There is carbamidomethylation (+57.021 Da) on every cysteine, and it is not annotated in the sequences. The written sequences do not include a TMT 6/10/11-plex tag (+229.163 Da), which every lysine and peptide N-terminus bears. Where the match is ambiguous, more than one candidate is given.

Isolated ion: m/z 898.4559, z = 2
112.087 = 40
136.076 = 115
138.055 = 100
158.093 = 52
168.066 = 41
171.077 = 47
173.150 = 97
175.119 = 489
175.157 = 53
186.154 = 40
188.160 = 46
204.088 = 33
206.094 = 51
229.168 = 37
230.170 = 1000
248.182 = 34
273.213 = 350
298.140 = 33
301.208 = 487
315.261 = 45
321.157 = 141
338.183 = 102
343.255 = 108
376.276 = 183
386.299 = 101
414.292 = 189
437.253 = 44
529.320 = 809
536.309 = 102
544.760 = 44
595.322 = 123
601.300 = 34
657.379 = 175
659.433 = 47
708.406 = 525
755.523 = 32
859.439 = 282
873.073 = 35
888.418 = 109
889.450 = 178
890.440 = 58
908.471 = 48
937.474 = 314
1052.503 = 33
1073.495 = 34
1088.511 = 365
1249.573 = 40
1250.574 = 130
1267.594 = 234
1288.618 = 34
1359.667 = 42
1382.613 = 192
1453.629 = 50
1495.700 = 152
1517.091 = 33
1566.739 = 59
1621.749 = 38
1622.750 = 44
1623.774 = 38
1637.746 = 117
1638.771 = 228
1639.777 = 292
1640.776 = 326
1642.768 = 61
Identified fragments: imm. R-17 (112.087); imm. Y (136.076); y1-17 (158.093); y1 (175.119); cleaved tag (230.170); a1 (273.213); b1 (301.208); y2-17 (321.157); y2 (338.183); a2 (386.299); b2 (414.292); y3 (437.253); b3 (529.320); y5 (595.322); b4 (657.379); y6 (708.406); b6 (859.439); p-18^2 (889.450); y8 (937.474); y9 (1052.503); b8 (1088.511); y11-18 (1249.573); y11-17 (1250.574); y11 (1267.594); b10 (1288.618); b11 (1359.667); y12 (1382.613); y13 (1495.700)
Ranking: {"ALDQSDNDISAVYR": "99%"}
Modifications: only the fixed ones
Elemental formula: C73[13C]4H123N20[15N]O28
Theoretical neutral mass: 1794.8951 Da
Share of listed intensity explained: 71%
Backbone bonds with an ion: 12 of 13
Source protein: Cytokine-like nuclear factor N-PAC (GLYR1, A0A669F2J6)
Residues: 473-486
Residues the ladder does not order: N7-D8

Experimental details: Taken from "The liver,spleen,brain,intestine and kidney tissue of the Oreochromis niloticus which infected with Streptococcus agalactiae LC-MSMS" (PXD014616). The sample analysed here came from Oreochromis niloticus niloticus. Experimental condition: fraction: 5. The protease here was trypsin. Data were collected with HCD fragmentation on Q Exactive.